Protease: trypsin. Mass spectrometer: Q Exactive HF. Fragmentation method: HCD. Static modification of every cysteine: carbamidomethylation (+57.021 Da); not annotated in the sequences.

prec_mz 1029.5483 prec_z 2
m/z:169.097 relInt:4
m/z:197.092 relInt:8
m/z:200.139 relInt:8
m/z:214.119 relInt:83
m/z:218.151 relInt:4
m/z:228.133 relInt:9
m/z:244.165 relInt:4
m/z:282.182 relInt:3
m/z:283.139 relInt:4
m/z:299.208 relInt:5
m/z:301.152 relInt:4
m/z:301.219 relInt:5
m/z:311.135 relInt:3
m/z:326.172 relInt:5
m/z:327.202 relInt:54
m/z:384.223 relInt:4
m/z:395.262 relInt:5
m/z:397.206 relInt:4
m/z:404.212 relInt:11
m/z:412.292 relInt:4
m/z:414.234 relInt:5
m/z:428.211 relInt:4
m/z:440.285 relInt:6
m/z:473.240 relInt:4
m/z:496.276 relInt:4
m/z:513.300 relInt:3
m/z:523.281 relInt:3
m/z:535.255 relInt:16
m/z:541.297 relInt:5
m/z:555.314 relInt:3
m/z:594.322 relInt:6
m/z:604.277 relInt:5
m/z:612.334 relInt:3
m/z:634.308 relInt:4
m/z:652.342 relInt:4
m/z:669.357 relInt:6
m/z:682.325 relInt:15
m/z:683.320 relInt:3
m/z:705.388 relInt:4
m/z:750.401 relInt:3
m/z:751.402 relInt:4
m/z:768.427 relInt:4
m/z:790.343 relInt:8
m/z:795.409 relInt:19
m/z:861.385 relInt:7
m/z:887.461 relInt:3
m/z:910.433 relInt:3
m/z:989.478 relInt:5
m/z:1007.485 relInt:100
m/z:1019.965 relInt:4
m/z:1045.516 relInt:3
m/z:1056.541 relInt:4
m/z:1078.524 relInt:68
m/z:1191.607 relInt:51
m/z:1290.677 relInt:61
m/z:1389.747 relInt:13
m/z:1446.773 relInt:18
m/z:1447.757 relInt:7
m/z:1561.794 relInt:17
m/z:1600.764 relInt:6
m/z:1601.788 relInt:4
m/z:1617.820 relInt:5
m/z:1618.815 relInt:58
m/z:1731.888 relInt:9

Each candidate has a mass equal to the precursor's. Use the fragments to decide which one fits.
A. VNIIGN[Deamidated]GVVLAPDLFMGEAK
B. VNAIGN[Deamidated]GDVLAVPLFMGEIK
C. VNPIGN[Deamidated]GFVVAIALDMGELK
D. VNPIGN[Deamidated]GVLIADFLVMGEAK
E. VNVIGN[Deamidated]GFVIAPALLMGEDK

Result: A, VNIIGN[Deamidated]GVVLAPDLFMGEAK. Count the b and y ions that match: 21 for A, 2 for B, 1 for C, 4 for D and 1 for E.

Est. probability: 99%
Interpreted peaks:
AP internal	169.097
b2-NH3	197.092
y2-H2O	200.139
b2	214.119
y2	218.151
NI internal	228.133
LAP internal	282.182
a3	299.208
PDL internal	326.172
b3	327.202
LAPD internal	397.206
y4	404.212
a4	412.292
b4	440.285
PDLF internal	473.240
y5	535.255
b6-H2O	594.322
PDLFM internal	604.277
b6	612.334
b7	669.357
y6	682.325
b8-NH3	751.402
b8	768.427
y7	795.409
y8	910.433
y9-H2O	989.478
y9	1007.485
y10	1078.524
y11	1191.607
y12	1290.677
y13	1389.747
y14	1446.773
y15	1561.794
y16-NH3	1601.788
y16	1618.815
y17	1731.888